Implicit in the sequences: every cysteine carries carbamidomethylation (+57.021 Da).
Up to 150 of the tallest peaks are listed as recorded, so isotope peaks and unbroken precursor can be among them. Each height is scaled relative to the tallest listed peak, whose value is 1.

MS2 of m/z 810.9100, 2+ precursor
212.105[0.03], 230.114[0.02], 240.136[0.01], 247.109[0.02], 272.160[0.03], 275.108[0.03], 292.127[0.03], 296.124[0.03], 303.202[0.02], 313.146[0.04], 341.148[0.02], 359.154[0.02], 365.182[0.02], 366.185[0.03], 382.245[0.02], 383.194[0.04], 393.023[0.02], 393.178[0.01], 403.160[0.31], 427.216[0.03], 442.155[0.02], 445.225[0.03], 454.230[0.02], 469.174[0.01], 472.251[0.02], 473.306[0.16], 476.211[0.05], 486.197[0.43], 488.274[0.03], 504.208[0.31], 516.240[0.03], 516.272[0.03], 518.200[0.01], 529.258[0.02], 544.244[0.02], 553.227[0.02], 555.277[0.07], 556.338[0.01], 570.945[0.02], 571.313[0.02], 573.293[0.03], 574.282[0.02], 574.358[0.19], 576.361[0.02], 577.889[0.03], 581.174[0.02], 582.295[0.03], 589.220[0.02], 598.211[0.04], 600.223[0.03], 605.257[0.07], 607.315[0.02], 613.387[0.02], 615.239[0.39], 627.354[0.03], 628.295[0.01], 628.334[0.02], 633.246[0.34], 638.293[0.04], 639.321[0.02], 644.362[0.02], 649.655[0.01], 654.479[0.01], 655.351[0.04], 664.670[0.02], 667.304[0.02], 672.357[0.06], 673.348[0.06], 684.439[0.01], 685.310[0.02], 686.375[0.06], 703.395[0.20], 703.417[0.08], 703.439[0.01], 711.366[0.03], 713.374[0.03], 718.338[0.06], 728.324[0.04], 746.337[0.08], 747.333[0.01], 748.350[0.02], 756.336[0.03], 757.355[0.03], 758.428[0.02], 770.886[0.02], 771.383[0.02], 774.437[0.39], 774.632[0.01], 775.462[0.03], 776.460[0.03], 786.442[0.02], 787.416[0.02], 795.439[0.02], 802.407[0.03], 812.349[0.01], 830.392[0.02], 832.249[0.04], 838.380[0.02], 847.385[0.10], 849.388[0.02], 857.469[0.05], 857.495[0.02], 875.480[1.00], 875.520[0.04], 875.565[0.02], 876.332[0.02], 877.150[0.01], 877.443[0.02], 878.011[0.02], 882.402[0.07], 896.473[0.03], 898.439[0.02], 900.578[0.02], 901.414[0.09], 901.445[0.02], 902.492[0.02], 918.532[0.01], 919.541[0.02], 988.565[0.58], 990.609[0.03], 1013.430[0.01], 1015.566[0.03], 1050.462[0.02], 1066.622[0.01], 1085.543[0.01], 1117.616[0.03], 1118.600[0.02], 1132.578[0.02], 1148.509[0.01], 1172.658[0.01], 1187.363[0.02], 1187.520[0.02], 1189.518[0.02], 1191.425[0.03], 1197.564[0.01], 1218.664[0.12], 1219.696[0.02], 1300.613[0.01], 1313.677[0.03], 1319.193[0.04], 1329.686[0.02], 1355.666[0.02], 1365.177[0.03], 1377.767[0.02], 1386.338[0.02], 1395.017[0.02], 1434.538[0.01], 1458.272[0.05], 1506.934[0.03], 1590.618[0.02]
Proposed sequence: (pyro)-QYQTEITAETGLVGK (almost certain, 99%)
Elemental formula: C71H113N17O26
Monoisotopic mass: 1619.8043 Da
Precursor error: +0.7 ppm
Explained intensity: 65%
Bonds covered: 10 of 14
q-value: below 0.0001
Annotated peaks: 875.480 y9, 988.565 y10, 486.197 b4-H2O, 774.437 y8, 615.239 b5-H2O, 633.246 b5, 403.160 b3, 504.208 b4, 703.395 y7, 574.358 y6, 473.306 y5, 1218.664 y12, 847.385 b7, 746.337 b6, 605.257 a5, 718.338 a6, 686.375 y7-NH3, 857.469 y9-H2O, 476.211 a4, 728.324 b6-H2O, 1117.616 y11, 275.108 b2, 292.127 int(YQ), 802.407 precursor-NH3^2, 212.105 int(QT-H2O), 272.160 int(TGL), 247.109 a2, 359.154 int(QTE), 230.114 int(QT), 1187.520 b11-H2O, 303.202 y3, 341.148 int(QTE-H2O), 1329.686 y13-NH3, 1148.509 b10, 393.178 int(YQT), 556.338 y6-H2O, 1300.613 b12-H2O

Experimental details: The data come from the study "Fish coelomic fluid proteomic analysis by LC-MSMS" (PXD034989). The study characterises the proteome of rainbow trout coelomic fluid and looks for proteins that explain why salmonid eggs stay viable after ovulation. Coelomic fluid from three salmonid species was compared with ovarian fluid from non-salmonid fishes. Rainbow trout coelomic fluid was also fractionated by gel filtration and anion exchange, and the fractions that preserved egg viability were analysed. The peptides come from proteins digested with trypsin. Instrument = timsTOF Pro.